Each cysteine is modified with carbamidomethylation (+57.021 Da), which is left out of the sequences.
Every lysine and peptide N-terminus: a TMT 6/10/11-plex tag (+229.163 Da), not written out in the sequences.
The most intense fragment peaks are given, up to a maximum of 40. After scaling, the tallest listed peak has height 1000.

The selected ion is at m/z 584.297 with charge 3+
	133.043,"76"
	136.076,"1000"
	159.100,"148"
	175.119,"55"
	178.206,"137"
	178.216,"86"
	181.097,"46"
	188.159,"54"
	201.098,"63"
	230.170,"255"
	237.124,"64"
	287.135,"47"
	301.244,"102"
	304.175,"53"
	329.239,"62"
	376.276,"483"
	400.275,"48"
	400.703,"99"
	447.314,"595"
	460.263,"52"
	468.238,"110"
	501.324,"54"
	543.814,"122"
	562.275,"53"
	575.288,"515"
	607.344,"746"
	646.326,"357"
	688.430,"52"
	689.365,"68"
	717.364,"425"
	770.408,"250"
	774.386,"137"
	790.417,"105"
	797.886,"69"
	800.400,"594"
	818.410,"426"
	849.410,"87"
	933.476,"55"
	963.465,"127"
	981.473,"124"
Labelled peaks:
* 133.043 = imm(C(cam))
* 136.076 = imm(Y)
* 230.170 = tag ion
* 304.175 = y3++
* 376.276 = y1
* 447.314 = y2
* 460.263 = b2
* 575.288 = b3
* 607.344 = y3
* 646.326 = b4
* 689.365 = a5
* 717.364 = b5
* 770.408 = y4
* 790.417 = a6
* 800.400 = b6-H2O
* 818.410 = b6
* 933.476 = y5
* 963.465 = b7-H2O
* 981.473 = b7
ID: TEDAATYYCAK
How sure: 99%
Elemental formula: C71[13C]8H121N15[15N]2O25S; Calculated mass: 1749.8649 Da; Intensity explained: 79%; Cleavages seen: 9 of 10; Residues the ladder does not order: T1-E2

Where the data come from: Sample source (organism): Felis catus. The protein sample was treated with trypsin for digestion. Measured on Orbitrap Fusion Lumos.